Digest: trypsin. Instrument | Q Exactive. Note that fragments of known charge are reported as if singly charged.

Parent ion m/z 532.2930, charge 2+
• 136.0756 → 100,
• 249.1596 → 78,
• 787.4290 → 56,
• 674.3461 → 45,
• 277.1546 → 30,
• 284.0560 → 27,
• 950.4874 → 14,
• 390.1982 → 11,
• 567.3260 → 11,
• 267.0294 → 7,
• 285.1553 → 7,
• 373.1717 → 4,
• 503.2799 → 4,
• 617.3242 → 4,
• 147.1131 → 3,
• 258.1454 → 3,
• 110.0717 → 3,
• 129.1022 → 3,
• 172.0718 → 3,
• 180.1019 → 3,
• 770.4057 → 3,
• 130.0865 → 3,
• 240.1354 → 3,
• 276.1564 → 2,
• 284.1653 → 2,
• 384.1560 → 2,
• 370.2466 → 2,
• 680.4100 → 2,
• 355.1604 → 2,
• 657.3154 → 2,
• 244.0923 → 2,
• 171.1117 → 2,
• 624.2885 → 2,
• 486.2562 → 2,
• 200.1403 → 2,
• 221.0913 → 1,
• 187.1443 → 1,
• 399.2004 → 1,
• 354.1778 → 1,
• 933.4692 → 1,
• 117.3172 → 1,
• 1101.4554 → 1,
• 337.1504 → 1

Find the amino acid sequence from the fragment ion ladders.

Converting the precursor at m/z 532.2930 (2+) to neutral mass gives 1062.571 Da.

y series (read from the C-terminus; start 19.018, water plus a proton):
y1 147.1131: +128.0953 = K
y2 276.1564: +129.0433 = E
y3 390.1982: +114.0418 = N
y4 503.2799: +113.0817 = L/I
y5 617.3242: +114.0443 = N
y6 674.3461: +57.0219 = G
y7 787.4290: +113.0829 = L/I
y8 950.4874: +163.0584 = Y
The last y ion falls 113.09 short of MH+, which corresponds to L/I

LYIGNLNEK matches; calculated mass 1062.571 Da. Note that the steps do not separate L from I.

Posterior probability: 0.99
Annotated peaks: 129.1022 [y1-18] | 130.0865 [y1-17] | 136.0756 [imm(Y)] | 147.1131 [y1] | 171.1117 [internal IG] | 172.0718 [internal GN] | 244.0923 [internal NE] | 249.1596 [a2] | 258.1454 [y2-18] | 276.1564 [y2] | 277.1546 [b2] | 285.1553 [internal IGN] | 373.1717 [y3-17] | 390.1982 [y3] | 399.2004 [internal GNLN] | 486.2562 [y4-17] | 503.2799 [y4] | 617.3242 [y5] | 657.3154 [y6-17] | 674.3461 [y6] | 787.4290 [y7] | 933.4692 [y8-17] | 950.4874 [y8]